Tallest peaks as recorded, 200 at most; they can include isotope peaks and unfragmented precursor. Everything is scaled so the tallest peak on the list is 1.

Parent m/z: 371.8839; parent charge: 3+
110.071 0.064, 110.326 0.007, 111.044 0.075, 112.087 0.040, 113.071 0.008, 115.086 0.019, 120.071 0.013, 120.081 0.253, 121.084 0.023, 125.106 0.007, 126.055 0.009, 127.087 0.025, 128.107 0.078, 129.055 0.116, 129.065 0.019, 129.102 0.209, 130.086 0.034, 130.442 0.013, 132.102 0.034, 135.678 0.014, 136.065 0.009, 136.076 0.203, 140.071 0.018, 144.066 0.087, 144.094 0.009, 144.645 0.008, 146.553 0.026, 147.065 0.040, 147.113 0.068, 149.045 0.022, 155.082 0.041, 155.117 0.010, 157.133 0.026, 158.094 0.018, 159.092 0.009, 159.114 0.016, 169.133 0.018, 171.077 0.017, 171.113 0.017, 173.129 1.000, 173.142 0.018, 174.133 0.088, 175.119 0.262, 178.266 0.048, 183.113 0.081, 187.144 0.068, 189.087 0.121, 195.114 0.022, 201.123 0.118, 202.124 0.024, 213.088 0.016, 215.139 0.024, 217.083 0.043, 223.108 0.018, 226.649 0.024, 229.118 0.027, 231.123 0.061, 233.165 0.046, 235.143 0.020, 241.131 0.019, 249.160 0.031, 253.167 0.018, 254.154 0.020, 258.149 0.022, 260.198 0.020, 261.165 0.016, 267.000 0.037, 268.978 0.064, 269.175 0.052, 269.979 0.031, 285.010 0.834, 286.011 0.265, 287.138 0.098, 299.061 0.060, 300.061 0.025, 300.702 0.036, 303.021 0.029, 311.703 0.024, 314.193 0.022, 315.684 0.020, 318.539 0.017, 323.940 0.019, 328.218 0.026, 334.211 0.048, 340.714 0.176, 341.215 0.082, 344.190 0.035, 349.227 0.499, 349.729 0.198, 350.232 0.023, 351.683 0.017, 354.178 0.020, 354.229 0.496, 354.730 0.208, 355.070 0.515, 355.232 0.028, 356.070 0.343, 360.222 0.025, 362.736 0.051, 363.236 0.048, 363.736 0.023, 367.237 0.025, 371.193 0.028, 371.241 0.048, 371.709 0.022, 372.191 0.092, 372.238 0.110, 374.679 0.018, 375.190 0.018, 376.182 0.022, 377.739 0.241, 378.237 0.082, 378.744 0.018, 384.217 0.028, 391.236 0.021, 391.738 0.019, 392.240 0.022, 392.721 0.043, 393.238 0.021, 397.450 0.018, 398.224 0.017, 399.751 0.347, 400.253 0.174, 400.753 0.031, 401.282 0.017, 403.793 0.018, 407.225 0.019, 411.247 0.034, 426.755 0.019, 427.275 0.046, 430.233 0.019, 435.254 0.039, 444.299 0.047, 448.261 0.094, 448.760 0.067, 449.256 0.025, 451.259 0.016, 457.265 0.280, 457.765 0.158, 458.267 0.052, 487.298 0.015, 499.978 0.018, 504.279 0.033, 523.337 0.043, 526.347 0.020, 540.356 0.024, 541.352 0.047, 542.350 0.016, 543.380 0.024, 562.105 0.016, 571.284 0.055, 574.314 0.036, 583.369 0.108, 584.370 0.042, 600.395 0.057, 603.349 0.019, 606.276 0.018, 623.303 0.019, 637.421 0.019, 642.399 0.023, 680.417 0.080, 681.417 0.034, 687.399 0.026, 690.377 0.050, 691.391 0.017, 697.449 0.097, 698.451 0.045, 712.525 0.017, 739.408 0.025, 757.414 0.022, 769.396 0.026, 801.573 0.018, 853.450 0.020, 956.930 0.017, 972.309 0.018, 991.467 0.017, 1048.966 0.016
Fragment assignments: {"175.119": "y1 +R", "600.395": "y5", "300.702": "y5++", "697.449": "y6 +P", "349.227": "y6++", "399.751": "y7++ +T", "457.265": "y8++ +D", "201.123": "b2 +SI", "158.094": "y1-NH3", "314.193": "y2-NH3", "427.275": "y3-NH3", "526.347": "y4-NH3", "583.369": "y5-NH3", "680.417": "y6-NH3", "340.714": "y6-NH3++", "391.236": "y7-NH3++", "448.261": "y8-H2O++", "183.113": "b2-H2O", "173.129": "a2", "367.237": "PGVI internal", "523.337": "PGVIR internal", "112.087": "R-NH3 immonium", "174.133": "a2 iso1", "202.124": "b2 iso1", "341.215": "y6-NH3++ iso1", "349.729": "y6++ iso1", "350.232": "y6++ iso2", "391.738": "y7-NH3++ iso1", "400.253": "y7++ iso1", "400.753": "y7++ iso2", "448.760": "y8-H2O++ iso1", "457.765": "y8++ iso1", "458.267": "y8++ iso2", "584.370": "y5-NH3 iso1", "681.417": "y6-NH3 iso1", "698.451": "y6 iso1"}
Rank 1: SIDTPGVIRR
Estimated confidence: near certain
Modified residues: none; Molecular formula: C47H84N16O15; Calculated monoisotopic mass: 1112.6302 Da; Mass error: -0.3 ppm; Share of listed intensity explained: 37%; Protein match: Paired amphipathic helix protein Sin3b (SIN3B, O75182); Position in protein: 76-85

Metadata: Sample organism: Homo sapiens. Recorded for this sample: clinical group: acute myeloid leukemia; extract: HLA-bound peptides (immunoprecipitation). The experiment did not involve protease digestion of the sample. The fragmentation method was HCD.